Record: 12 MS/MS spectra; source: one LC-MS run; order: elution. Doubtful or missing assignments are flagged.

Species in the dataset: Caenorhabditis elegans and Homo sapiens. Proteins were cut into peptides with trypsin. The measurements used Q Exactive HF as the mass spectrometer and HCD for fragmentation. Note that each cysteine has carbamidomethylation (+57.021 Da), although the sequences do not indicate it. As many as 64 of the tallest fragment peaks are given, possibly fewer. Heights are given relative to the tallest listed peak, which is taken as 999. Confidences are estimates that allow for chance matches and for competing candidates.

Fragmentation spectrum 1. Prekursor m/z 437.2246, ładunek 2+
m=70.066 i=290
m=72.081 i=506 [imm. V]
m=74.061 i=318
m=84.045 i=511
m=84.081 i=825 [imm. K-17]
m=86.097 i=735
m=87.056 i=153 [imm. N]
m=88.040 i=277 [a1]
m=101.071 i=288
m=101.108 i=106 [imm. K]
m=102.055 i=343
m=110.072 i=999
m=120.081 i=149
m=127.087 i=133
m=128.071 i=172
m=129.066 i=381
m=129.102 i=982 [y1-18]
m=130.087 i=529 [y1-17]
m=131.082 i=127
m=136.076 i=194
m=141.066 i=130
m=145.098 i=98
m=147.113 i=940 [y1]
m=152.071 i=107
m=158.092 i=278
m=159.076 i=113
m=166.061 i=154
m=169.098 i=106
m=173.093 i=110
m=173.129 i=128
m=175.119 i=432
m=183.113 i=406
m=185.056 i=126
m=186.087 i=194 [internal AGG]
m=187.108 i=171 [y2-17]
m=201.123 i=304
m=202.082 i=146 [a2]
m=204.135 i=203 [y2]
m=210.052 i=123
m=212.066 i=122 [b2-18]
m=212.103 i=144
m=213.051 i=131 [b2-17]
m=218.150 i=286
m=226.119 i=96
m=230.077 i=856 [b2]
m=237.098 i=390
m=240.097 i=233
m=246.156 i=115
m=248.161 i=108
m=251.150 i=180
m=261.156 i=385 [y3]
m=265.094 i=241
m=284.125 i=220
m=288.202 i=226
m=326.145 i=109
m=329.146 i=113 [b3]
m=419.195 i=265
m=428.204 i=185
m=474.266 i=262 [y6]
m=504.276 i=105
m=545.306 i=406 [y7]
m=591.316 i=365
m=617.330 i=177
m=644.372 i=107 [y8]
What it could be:
1. DNVAGGVGGK (prob. 85%)
2. anything else (prob. 15%)
Source protein: Uncharacterized protein (B0205.10, O61747)
Protein positions: 215-224
Organism: Caenorhabditis elegans
Residues whose order the peaks leave open: D1-N2, G5-V7

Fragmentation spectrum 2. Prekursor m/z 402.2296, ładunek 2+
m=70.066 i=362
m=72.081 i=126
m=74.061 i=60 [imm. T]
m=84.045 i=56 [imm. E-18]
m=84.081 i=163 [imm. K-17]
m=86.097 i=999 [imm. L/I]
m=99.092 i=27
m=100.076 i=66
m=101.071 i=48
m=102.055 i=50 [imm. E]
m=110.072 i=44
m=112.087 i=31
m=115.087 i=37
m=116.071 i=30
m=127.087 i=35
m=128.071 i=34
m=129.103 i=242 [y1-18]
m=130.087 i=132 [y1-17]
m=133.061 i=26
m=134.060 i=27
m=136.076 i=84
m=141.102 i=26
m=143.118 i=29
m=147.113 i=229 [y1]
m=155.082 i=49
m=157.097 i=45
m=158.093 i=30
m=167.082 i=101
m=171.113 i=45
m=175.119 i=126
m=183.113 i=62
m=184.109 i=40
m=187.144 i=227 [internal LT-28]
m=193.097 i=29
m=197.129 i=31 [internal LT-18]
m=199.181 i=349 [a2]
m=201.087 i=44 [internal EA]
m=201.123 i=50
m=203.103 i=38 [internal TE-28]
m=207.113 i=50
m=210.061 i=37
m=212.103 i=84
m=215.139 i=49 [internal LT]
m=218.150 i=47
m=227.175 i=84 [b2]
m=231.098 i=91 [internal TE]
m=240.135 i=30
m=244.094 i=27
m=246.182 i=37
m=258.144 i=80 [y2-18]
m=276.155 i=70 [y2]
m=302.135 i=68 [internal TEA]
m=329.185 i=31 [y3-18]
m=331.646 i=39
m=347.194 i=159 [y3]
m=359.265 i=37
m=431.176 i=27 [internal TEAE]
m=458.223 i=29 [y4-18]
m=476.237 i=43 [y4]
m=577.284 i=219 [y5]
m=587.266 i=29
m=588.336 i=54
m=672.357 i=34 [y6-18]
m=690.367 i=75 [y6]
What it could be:
1. LLTEAEK (prob. 98%)
Residues whose order the peaks leave open: none

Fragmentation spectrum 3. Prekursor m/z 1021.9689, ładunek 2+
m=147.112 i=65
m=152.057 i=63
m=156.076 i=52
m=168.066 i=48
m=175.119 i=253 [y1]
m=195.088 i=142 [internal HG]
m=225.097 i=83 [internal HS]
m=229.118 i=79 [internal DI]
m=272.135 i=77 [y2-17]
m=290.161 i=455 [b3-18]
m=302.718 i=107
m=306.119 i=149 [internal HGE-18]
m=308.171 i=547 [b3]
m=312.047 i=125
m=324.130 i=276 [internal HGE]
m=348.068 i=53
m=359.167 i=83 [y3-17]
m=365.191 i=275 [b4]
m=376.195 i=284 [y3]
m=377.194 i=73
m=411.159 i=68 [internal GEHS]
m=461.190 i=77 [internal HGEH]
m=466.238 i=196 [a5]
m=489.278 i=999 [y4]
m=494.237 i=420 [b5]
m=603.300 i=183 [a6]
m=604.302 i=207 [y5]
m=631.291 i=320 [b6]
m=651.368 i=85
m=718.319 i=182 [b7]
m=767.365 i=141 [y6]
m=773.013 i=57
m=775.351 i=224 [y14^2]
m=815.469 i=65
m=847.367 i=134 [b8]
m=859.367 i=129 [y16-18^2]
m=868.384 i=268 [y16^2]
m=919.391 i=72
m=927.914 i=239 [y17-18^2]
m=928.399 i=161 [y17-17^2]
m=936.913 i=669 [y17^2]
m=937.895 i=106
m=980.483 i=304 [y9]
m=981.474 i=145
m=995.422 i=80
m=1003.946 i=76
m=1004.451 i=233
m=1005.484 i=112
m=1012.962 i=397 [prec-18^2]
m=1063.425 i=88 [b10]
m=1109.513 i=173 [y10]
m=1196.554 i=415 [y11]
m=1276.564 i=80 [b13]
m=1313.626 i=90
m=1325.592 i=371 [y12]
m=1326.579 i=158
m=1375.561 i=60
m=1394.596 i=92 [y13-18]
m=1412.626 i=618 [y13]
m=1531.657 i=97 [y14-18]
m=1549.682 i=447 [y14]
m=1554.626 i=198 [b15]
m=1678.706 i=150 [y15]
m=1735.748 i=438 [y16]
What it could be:
1. GIHGEHSESEGGVYDISNR (prob. 99%)
Source protein: arginine kinase (argk-1, O45518)
Protein positions: 325-343
Organism: Caenorhabditis elegans
Residues whose order the peaks leave open: G1-I2, G11-V13, S17-N18

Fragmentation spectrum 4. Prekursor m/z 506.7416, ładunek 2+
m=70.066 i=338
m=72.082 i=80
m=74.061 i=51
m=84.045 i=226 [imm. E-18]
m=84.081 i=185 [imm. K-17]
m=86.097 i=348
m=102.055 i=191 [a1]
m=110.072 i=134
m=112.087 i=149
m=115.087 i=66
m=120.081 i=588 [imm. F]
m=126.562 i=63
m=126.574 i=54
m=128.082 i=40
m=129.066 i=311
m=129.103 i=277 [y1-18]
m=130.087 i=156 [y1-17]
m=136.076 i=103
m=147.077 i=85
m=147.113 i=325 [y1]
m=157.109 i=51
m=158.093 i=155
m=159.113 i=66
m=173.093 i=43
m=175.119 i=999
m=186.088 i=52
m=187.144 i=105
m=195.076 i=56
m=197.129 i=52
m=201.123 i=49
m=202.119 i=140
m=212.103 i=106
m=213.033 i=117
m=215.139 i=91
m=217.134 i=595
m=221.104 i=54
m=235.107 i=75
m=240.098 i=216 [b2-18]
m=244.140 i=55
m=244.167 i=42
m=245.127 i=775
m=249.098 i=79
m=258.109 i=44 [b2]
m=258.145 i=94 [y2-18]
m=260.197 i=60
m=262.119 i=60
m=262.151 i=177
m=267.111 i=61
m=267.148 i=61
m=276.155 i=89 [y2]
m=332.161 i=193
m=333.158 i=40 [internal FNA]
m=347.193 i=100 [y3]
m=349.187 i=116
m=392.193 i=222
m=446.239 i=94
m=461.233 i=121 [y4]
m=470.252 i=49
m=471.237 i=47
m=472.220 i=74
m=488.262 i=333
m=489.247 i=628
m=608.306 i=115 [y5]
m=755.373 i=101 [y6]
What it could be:
1. EQFFNAEK (prob. 95%)
Source protein: Myosin-4 (unc-54, P02566)
Protein positions: 1678-1685
Organism: Caenorhabditis elegans
Residues whose order the peaks leave open: E1-Q2

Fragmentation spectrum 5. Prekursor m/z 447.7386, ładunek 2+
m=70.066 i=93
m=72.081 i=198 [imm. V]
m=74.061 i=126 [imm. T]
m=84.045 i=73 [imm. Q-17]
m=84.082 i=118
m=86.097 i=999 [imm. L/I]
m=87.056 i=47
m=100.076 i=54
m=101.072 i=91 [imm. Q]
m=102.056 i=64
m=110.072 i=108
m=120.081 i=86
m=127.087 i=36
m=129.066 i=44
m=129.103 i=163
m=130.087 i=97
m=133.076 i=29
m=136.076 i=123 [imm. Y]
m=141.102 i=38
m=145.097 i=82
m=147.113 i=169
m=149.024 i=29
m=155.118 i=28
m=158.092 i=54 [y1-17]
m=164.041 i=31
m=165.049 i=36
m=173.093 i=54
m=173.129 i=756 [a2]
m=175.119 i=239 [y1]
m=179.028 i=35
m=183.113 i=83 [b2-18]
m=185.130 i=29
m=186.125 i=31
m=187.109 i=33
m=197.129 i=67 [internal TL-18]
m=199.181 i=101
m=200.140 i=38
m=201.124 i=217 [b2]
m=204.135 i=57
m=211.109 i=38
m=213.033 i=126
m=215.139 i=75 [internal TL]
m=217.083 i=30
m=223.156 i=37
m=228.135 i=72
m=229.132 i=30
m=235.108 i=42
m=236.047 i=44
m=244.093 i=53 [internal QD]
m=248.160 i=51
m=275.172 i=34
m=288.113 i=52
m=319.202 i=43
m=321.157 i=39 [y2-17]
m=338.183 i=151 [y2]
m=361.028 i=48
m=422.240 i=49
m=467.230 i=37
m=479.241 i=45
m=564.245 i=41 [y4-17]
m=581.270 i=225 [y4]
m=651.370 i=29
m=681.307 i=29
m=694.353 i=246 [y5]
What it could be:
1. VTLQDYR (prob. 35%)
2. SLLENYR (prob. 10%)
3. anything else (prob. 55%)
The evidence is split between these peptides.

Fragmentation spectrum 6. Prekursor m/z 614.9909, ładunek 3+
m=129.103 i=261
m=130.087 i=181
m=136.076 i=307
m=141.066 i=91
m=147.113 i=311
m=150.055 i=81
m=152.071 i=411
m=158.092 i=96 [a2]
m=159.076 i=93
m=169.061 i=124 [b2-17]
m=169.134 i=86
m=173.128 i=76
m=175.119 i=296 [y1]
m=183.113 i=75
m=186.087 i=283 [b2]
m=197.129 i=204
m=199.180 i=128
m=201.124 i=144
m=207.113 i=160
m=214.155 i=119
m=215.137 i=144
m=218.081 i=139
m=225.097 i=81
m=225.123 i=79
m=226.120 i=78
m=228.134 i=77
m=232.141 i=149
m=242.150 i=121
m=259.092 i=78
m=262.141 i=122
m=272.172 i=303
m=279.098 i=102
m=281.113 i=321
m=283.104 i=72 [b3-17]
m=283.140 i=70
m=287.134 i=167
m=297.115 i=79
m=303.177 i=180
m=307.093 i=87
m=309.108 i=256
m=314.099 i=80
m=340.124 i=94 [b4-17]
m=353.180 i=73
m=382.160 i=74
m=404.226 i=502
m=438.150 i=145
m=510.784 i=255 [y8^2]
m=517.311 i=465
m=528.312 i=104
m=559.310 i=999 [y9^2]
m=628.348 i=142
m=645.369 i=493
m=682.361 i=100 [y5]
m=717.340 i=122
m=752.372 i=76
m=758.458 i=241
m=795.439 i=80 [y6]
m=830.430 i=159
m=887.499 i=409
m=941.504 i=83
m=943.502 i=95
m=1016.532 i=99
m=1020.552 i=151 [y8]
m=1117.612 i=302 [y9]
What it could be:
1. ANNGQQLPPQLHEQLR (prob. 90%)
Source protein: Translational repressor ifet-1 (ifet-1, Q20898)
Protein positions: 491-506
Organism: Caenorhabditis elegans
Residues whose order the peaks leave open: A1-N2, N3-L7, P9-Q10, H12-L15

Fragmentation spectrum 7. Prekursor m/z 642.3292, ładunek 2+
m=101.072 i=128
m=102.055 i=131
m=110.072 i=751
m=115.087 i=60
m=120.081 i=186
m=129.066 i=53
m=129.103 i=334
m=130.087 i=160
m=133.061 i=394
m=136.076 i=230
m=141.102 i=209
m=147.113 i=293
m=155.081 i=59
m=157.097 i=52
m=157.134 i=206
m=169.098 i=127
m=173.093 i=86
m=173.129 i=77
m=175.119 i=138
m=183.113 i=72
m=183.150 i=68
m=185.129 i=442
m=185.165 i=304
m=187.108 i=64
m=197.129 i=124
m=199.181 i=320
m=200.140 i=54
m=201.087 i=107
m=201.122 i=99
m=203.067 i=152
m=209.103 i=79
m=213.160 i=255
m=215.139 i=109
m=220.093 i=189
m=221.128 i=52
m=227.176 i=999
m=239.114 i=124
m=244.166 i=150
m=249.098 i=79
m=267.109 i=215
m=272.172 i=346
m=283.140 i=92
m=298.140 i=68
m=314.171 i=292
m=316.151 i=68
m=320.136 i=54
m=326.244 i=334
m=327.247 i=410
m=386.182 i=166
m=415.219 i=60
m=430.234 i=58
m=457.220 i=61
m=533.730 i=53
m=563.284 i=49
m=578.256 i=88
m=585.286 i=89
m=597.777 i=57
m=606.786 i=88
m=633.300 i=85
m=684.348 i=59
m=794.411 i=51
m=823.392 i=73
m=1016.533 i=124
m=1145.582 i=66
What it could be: no confident match

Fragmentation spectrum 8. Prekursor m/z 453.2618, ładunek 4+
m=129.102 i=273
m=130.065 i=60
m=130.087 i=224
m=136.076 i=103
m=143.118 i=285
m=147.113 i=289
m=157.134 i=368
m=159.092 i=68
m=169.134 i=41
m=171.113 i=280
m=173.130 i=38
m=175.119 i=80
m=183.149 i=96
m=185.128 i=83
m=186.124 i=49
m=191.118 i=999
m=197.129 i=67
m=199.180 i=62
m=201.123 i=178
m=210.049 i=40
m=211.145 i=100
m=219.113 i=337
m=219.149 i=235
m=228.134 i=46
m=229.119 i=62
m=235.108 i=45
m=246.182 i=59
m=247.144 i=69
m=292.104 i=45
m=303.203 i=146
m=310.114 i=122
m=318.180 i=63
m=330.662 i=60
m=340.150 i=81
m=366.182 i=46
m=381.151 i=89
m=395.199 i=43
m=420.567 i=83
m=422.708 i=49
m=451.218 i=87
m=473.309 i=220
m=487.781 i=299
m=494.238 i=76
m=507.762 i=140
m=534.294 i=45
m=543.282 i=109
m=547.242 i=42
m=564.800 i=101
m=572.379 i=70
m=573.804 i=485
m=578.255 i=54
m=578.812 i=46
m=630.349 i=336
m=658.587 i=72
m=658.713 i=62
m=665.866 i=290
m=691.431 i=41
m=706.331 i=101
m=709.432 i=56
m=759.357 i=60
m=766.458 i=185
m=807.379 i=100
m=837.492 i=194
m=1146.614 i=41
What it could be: no peptide assigned

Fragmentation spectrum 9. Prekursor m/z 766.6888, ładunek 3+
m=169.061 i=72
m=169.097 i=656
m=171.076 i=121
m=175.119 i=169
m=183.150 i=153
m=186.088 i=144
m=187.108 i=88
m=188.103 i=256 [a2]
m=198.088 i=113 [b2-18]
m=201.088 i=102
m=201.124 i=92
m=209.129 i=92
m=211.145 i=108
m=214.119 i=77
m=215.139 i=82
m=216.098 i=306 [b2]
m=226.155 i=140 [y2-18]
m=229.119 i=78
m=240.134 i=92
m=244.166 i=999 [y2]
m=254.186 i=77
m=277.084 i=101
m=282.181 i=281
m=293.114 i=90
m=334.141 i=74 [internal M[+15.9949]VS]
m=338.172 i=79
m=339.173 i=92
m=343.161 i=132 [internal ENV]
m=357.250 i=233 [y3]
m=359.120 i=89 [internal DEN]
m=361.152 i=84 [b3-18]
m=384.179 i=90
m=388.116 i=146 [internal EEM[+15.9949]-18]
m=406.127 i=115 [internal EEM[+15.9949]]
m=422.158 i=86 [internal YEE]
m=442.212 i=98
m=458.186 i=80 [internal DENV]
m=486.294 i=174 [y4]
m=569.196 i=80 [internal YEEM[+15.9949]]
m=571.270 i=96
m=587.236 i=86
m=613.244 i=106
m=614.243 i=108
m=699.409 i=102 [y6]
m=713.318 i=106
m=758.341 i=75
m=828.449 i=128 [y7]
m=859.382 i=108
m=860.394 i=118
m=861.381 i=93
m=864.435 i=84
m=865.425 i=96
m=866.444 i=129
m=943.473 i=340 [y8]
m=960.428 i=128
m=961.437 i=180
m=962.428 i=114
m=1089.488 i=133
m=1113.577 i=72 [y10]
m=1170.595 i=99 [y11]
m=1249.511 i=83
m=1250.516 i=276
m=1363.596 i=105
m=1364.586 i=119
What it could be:
1. NTYEEM[+15.9949]VSGTGGLDENVELPK (prob. 90%)
Source protein: AFG3-like protein spg-7 (spg-7, Q9N3T5)
Protein positions: 739-759
Organism: Caenorhabditis elegans
Residues whose order the peaks leave open: N1-T2, Y3-T10, G12-L13, N16-V17, P20-K21

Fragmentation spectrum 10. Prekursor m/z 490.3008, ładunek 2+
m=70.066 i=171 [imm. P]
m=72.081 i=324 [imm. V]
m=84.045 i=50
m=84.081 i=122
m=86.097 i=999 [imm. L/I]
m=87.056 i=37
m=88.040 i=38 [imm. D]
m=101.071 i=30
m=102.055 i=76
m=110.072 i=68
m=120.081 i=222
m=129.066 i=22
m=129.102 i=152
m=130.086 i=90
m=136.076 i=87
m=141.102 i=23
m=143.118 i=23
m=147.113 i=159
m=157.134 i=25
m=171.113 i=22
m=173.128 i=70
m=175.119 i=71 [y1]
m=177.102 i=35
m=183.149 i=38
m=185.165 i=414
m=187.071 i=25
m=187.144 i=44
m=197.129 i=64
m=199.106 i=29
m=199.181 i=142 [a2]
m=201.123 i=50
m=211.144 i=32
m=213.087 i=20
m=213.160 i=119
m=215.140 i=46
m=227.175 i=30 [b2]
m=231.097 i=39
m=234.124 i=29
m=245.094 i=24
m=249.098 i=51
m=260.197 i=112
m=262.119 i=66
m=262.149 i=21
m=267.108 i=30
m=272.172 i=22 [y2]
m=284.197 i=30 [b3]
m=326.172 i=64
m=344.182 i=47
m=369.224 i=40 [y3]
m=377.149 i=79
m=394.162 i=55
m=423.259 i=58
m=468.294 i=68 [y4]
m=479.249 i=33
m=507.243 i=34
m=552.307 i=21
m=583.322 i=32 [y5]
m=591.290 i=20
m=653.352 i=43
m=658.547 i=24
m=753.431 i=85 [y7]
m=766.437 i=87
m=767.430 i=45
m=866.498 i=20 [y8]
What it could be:
1. LLGIDVPPR (prob. 95%)
Source protein: Complex I-49kD (nduf-2.2, Q22800)
Protein positions: 169-177
Organism: Caenorhabditis elegans
Residues whose order the peaks leave open: none
Apparently also in the isolation window: LVLTEYLK (2+, m/z 489.80): y1 147.113, b2 213.160, y2 260.197, y3 423.259, y4 552.307, y5 653.352, y6 766.437

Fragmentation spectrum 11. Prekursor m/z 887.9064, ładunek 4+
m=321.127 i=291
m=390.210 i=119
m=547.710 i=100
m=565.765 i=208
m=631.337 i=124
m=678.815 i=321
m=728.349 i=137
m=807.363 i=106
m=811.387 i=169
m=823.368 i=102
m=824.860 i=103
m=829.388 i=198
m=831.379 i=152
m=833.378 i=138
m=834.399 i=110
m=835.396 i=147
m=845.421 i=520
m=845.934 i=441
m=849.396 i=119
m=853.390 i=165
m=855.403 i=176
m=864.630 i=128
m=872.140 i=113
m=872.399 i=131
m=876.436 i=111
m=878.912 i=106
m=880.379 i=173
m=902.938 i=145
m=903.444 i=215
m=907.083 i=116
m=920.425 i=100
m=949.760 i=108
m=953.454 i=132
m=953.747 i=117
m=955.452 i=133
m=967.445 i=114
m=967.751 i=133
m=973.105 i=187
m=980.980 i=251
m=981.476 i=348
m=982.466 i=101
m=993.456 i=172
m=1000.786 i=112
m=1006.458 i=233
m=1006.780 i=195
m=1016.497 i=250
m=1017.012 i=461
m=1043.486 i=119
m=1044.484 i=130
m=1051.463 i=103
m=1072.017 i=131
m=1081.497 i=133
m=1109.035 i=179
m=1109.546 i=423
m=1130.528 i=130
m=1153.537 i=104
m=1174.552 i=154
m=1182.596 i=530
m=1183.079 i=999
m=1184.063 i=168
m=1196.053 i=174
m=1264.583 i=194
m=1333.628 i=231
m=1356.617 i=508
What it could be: unassigned

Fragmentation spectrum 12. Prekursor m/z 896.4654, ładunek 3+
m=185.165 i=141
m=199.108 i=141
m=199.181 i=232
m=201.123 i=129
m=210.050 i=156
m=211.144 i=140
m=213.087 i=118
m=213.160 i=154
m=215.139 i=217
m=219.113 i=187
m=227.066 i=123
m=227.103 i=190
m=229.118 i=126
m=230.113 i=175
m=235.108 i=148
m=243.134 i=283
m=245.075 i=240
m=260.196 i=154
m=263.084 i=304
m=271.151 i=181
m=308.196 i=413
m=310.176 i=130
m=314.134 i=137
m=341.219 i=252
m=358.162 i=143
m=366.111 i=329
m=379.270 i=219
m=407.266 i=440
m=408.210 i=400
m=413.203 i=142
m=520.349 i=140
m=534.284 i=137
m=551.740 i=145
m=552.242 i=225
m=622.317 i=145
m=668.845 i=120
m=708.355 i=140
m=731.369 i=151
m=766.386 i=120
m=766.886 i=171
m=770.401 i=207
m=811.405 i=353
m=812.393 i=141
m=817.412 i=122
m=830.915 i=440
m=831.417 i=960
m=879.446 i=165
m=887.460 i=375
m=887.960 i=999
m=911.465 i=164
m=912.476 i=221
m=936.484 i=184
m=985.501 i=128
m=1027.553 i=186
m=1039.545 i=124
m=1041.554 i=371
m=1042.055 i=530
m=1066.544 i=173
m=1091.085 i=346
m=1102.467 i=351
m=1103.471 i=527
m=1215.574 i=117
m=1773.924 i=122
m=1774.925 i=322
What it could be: none found